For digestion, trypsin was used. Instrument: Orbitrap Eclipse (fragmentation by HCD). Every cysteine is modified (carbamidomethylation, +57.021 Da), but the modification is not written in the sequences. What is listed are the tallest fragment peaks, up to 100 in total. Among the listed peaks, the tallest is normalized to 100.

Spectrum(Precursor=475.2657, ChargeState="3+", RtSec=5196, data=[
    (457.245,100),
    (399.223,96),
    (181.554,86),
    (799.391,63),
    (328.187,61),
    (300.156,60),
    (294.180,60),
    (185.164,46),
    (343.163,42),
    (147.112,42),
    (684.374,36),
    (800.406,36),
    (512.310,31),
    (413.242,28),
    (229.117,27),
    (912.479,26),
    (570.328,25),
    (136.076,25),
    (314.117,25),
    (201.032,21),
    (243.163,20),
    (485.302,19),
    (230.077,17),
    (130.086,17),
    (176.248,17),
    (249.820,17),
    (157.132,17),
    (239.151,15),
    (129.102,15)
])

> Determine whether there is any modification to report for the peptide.
Modifications to report: none.

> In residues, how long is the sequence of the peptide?
12 residues in total.

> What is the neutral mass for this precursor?
1422.775 Da, i.e. (m/z − 1.00728) × 3.

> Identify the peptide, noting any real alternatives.
VLDAILDNIYFK
Assignment confidence: 99%

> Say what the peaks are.
457.245 -> y3, 399.223 -> b4, 799.391 -> y6, 328.187 -> b3, 300.156 -> int LDA, 294.180 -> y2, 185.164 -> a2, 343.163 -> int LDN, 147.112 -> y1, 684.374 -> y5, 512.310 -> b5, 413.242 -> int LDAI, 229.117 -> int LD, 912.479 -> y7, 570.328 -> y4, 136.076 -> imm Y, 230.077 -> int DN, 130.086 -> y1-NH3, 129.102 -> y1-H2O

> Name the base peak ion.
That's y3 at m/z 457.245, in other words the last 3 residues (YFK), charge 1+.

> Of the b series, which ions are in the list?
b3, b4 and b5.

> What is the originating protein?
Uncharacterized protein C05D11.1like [Bombus terrestris] (A0A0K2TJ68), residues 715 to 726 (other genes whose proteins hold it: 2).